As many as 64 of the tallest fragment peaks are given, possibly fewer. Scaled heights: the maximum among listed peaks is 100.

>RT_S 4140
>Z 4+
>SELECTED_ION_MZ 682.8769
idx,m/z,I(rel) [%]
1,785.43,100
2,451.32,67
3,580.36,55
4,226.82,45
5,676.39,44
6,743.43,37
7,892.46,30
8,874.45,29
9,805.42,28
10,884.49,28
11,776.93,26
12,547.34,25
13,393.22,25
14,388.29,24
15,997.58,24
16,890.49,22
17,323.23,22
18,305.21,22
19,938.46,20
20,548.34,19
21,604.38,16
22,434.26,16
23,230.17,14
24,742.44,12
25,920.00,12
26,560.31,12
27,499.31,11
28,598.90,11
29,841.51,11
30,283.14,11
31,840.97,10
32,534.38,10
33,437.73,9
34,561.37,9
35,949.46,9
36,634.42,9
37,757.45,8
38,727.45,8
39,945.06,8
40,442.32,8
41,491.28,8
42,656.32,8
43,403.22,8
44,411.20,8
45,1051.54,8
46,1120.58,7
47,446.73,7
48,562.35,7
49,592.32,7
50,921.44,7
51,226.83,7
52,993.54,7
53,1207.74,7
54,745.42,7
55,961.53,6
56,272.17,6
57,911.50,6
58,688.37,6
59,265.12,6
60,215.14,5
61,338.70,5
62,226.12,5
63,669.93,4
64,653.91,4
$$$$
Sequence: [+304.2071]-ELEESIDK[+304.2071]QSAFYEK[+304.2071] (almost certain)
Mods: a TMTpro tag on the N-terminus, a TMTpro tag on K8 and a TMTpro tag on K15; Precursor error: -0.1 ppm; Share of listed intensity explained: 48%; Backbone bonds with an ion: 13 of 14; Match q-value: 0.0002; Protein: Uncharacterized protein (Bd2383, Q6MKK5); Residues: 183-197; Protein's organism: Bdellovibrio bacteriovorus; Measured neutral mass: 2727.478 Da; Stretches of unproven order: I6-D7
Annotated peaks: y1 = 451.32; y2 = 580.36; b3 = 676.39; y3 = 743.43; b5 = 892.46; b5-H2O = 874.45; b4 = 805.42; b10^2+ = 884.49; b8^2+ = 776.93; b2 = 547.34; y4 = 890.49; tag ion = 305.21; internal DK[+304.2071] = 548.34; b1 = 434.26; b11^2+ = 920.00; b9^2+ = 840.97; internal K[+304.2071]Q = 561.37; b7 = 1120.58; y2-H2O = 562.35; b12^2+ = 993.54; y5 = 961.53

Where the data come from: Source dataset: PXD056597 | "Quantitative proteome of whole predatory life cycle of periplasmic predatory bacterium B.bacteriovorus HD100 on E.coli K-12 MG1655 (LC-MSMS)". Sample source (organism): Bdellovibrio bacteriovorus HD100. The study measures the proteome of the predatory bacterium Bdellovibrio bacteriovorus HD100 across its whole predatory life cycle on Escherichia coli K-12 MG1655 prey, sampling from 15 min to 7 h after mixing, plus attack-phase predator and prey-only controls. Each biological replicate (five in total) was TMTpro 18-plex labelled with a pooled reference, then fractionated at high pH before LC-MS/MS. The sample: strain: HD100 and K-12 MG1655; material: cell pellet; genotype: wild type; medium: Ca/HEPES buffer. Protein cleavage by trypsin. Tandem mass spectra were obtained on Orbitrap Fusion Lumos.